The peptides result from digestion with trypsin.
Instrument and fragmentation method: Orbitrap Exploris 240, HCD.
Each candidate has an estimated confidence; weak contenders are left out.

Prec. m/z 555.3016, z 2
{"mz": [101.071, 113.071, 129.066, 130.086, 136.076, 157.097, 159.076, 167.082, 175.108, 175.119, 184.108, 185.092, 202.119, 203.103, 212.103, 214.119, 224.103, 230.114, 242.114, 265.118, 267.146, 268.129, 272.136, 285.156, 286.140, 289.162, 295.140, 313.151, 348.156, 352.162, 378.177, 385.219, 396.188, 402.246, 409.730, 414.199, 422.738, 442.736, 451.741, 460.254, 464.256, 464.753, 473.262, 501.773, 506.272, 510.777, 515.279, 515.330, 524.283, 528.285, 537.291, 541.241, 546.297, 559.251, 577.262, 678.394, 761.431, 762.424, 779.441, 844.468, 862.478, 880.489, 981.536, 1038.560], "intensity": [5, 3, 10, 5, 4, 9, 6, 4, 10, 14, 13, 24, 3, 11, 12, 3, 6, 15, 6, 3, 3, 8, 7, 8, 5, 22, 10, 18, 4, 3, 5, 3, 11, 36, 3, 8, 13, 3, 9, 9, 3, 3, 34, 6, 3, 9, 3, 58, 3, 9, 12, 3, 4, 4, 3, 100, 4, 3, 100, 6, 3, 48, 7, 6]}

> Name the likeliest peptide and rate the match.
QTTTVSLGFR (almost certain, 99%)

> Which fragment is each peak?
101.071: a(1)
175.108: int. TT-CO
175.119: y(1)
185.092: int. TT-H2O
202.119: a(2)
203.103: int. TT
212.103: b(2)-H2O
230.114: b(2)
313.151: b(3)-H2O
414.199: b(4)-H2O
546.297: precursor-H2O²⁺
678.394: y(6)
761.431: y(7)-H2O
779.441: y(7)
862.478: y(8)-H2O
880.489: y(8)
981.536: y(9)

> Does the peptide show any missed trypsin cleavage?
It has none.

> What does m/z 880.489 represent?
The ion y(8) accounts for m/z 880.489: the last 8 residues (TTVSLGFR), charge 1+.

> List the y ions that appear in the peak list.
y1, y6, y7, y8 and y9.

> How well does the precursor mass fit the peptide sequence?
Calculated m/z: 555.3011; error: +0.9 ppm.